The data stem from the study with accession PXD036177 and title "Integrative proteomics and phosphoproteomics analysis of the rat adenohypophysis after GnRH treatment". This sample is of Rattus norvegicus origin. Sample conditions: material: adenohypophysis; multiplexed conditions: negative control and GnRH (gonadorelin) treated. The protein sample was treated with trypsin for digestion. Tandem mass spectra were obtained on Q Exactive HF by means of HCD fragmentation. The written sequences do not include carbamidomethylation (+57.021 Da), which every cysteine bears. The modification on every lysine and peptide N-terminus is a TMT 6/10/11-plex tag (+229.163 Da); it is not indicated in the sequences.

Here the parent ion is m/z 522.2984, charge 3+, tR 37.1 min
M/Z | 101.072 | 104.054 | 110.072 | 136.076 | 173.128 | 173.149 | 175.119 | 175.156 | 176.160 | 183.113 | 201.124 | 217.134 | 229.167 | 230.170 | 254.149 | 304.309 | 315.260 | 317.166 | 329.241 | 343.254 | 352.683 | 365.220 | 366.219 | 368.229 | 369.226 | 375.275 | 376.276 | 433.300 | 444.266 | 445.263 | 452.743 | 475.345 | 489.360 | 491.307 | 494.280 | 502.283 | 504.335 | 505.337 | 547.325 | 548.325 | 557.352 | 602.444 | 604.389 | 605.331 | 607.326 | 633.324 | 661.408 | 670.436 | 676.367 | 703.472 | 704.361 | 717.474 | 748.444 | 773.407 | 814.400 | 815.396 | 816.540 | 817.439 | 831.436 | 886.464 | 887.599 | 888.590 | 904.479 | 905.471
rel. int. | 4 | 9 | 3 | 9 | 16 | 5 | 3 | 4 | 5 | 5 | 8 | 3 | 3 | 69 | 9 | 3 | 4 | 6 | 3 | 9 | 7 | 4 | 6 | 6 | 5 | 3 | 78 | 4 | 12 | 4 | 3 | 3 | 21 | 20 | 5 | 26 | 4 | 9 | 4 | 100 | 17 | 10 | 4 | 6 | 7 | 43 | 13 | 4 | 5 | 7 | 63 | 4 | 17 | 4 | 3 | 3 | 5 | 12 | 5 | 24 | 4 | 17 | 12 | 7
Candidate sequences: {"SQGMALSLGDK": 0.99}
Mods: only the fixed ones; Elemental formula: C61[13C]8H119N15[15N]2O21S; Intensity explained: 67%; Bonds covered: 9 of 10; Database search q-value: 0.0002; From protein: Coatomer subunit beta (Copb1, P23514); Location: 933-943; Measured neutral mass: 1563.873 Da
Fragment assignments: {"101.072": "Q immonium", "104.054": "M immonium", "173.128": "LS-CO internal", "183.113": "LS-H2O internal", "201.124": "LS internal", "230.170": "whole tag", "376.276": "y1", "445.263": "b2", "491.307": "y2", "502.283": "b3", "548.325": "y3", "605.331": "a4", "633.324": "b4", "661.408": "y4", "676.367": "a5", "704.361": "b5", "748.444": "y5", "817.439": "b6", "886.464": "b7-H2O", "904.479": "b7"}